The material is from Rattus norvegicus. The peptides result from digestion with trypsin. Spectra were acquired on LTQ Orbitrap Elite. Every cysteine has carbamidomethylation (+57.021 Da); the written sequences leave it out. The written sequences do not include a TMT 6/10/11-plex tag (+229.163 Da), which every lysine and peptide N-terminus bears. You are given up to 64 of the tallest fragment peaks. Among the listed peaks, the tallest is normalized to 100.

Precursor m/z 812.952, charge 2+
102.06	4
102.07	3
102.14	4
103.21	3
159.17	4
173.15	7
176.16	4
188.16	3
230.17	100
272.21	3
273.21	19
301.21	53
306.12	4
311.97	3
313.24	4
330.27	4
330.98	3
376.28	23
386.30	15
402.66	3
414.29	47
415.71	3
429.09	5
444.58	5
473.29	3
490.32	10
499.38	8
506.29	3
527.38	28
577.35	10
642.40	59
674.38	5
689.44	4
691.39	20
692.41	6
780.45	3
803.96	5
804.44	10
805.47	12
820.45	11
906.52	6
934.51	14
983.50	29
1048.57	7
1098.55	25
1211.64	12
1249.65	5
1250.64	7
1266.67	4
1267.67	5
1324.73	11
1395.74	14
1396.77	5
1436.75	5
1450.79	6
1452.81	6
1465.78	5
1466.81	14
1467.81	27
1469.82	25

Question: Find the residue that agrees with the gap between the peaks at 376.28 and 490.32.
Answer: Gap: 114.04 | Match: asparagine (N) | Residue mass: 114.04

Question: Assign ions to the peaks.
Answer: 376.28 y1 +K | 490.32 y2 +N | 577.35 y3 +S | 691.39 y4 +N | 983.50 y6 +YE | 301.21 b1 +A | 414.29 b2 +L | 527.38 b3 +I | 642.40 b4 +D | 805.47 b5 +Y | 934.51 b6 +E | 473.29 y2-NH3 | 273.21 a1 | 386.30 a2 | 499.38 a3 | 804.44 precursor-NH3++ | 102.06 imm. E | 230.17 tag ion

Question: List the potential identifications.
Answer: ALIDYENSNK
Conf.: 99%

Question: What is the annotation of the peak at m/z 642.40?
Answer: m/z 642.40 is labelled b4, which refers to the first 4 residues (ALID), charge 1+.

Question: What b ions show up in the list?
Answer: b1, b2, b3, b4, b5 and b6.